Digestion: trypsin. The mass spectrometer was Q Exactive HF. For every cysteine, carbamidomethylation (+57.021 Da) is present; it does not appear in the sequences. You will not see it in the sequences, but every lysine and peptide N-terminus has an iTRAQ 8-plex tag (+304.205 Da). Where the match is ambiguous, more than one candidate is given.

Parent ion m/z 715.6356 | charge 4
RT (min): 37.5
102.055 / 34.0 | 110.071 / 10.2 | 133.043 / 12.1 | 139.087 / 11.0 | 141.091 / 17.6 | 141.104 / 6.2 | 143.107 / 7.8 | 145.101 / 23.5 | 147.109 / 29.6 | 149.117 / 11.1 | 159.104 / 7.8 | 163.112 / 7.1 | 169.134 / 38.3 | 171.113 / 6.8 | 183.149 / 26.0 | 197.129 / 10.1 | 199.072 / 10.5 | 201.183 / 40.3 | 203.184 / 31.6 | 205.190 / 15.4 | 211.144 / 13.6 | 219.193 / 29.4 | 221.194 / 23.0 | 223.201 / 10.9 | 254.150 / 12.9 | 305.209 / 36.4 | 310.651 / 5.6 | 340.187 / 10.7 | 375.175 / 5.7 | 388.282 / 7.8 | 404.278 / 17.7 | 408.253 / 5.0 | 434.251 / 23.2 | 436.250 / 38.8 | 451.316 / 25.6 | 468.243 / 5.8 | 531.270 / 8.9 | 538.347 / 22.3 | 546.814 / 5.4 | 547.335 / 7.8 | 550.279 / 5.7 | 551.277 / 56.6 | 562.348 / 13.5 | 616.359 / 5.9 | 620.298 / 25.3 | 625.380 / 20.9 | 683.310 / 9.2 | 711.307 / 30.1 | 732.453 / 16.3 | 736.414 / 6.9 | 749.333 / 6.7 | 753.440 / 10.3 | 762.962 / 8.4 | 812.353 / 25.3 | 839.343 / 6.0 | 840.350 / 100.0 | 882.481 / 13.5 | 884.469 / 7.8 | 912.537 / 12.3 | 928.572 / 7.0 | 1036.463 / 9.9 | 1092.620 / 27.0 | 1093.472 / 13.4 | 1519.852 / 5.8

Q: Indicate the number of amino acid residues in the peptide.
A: Length: 17 residues.

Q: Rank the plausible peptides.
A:
1) MDCEPVGLEKPIEQSSK - near certain

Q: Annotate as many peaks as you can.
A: 102.06 (imm. E) | 133.04 (imm. C(cam)) | 254.15 (int PVG) | 305.21 (whole tag) | 340.19 (int PIE) | 408.25 (a(1)) | 436.25 (b(1)) | 451.32 (y(1)) | 468.24 (int PIEQ) | 538.35 (y(2)) | 546.81 (y(7)++) | 551.28 (b(2)) | 625.38 (y(3)) | 683.31 (a(3)) | 711.31 (b(3)) | 732.45 (int GLEK) | 736.41 (y(4)-NH3) | 753.44 (y(4)) | 762.96 (y(8)++) | 812.35 (a(4)) | 840.35 (b(4)) | 882.48 (y(5)) | 884.47 (b(10)++) | 912.54 (y(11)++) | 928.57 (int PVGLEK) | 1036.46 (b(6)) | 1092.62 (y(7))

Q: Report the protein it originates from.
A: Scaffold attachment factor B2 (SAFB2, A0A452FZ05), residues 305 to 321; number of other genes with the same peptide: 6.